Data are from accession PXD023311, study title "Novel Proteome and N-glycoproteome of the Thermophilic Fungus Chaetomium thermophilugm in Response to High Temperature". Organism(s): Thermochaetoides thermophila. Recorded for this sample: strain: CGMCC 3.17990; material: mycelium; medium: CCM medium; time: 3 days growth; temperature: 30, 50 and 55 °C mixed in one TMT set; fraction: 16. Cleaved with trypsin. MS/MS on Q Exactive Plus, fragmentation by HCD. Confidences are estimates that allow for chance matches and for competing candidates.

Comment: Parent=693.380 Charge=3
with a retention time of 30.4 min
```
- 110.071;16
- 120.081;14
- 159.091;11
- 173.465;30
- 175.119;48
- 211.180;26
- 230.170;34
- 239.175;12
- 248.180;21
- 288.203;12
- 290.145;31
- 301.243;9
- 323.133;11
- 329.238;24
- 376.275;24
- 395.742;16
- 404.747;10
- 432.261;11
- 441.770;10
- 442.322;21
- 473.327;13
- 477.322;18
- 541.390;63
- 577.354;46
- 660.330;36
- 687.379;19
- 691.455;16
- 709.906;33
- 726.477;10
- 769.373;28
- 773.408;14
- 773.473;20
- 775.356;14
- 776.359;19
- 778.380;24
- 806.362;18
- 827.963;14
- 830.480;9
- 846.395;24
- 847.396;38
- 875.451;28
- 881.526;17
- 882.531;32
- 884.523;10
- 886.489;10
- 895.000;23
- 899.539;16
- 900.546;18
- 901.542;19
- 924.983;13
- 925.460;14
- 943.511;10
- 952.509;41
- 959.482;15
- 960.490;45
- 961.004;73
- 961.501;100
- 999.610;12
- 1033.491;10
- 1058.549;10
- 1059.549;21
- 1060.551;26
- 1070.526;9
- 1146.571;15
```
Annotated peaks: no assignments
Rank 1: none found
Observed mass: 2077.118 Da